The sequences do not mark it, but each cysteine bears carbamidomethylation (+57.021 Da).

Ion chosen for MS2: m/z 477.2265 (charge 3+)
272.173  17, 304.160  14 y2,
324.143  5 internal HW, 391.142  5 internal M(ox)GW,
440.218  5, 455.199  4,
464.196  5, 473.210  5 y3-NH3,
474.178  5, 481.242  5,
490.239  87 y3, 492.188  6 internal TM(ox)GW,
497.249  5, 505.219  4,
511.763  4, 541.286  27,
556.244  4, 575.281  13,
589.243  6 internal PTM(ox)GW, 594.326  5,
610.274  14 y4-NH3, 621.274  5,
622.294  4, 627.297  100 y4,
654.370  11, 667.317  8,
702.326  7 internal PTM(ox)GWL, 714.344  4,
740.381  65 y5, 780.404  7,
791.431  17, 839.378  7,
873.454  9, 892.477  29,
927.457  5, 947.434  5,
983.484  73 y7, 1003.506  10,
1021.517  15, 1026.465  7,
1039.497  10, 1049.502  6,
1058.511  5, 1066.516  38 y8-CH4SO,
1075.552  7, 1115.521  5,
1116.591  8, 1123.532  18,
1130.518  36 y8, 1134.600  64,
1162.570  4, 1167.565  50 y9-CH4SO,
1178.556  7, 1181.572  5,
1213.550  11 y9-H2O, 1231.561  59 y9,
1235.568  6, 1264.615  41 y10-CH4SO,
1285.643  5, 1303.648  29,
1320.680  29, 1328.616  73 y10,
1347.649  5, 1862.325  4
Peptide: TPTM(ox)GWLHWER
Probability correct: 0.99
Mods: oxidation on M4 | Molecular formula: C65H92N18O17S | Precursor mass error: -2.2 ppm | Intensity explained: 60% | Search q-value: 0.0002 | Organism: Mus musculus | Observed mass: 1428.658 Da

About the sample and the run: Organism of origin: Mus musculus. Conditions of this sample: treatment: proximity-dependent biotinylation of Lima1 interactors; extract: anti-biotin antibody enrichment of biotinylated peptides. Proteolysis: trypsin. Instrument = timsTOF Pro. These are deconvoluted peaks, so an ion of higher charge, the precursor included, can appear at its 1+ m/z.